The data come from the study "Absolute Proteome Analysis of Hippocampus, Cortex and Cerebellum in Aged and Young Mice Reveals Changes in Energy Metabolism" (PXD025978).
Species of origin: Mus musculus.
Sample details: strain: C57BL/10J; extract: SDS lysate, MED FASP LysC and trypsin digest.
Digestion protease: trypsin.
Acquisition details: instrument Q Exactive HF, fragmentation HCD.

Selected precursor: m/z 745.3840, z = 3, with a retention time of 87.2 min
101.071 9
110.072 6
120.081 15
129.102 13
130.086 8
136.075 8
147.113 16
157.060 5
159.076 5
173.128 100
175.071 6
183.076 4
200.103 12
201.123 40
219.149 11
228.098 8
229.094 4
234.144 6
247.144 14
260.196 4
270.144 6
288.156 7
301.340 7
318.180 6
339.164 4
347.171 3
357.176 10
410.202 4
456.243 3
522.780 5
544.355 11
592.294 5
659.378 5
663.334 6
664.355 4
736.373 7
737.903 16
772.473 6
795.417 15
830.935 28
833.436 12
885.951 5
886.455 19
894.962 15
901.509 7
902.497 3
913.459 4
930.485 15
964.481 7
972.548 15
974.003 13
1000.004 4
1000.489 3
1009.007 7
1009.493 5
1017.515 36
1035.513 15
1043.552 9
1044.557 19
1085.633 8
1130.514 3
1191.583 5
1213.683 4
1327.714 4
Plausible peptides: {"SLSSAQADFNQLAELDRQIK": "99%"}
Chemical formula: C95H156N28O34; Theoretical neutral mass: 2233.1339 Da; Error: -1.7 ppm; Intensity explained: 72%; Cleavages seen: 17 of 19; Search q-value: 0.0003; Protein: Spectrin alpha chain, non-erythrocytic 1 (Sptan1, P16546); Neutral mass: 2233.130 Da; Cleavage: one end was not made by the enzyme; Residues the ladder does not order: S1-L2, R17-Q18
Fragment matches:
101.07: Imm-Q
120.08: Imm-F
129.10: y1-H2O
130.09: y1-NH3
147.11: y1
157.06: int SS-H2O
159.08: int SA
173.13: a2
175.07: int SS
200.10: int AQ
201.12: b2
260.20: y2
270.14: b3-H2O
288.16: b3
357.18: b4-H2O
544.36: y4
659.38: y5
737.90: y12 2+
772.47: y6
795.42: y13 2+
830.94: y14 2+
885.95: y15-H2O 2+
886.46: y15-NH3 2+
894.96: y15 2+
901.51: y7
930.49: y16 2+
972.55: y8
974.00: y17 2+
1009.01: y18-NH3 2+
1017.52: y18 2+
1035.51: b19-H2O 2+
1085.63: y9
1213.68: y10
1327.71: y11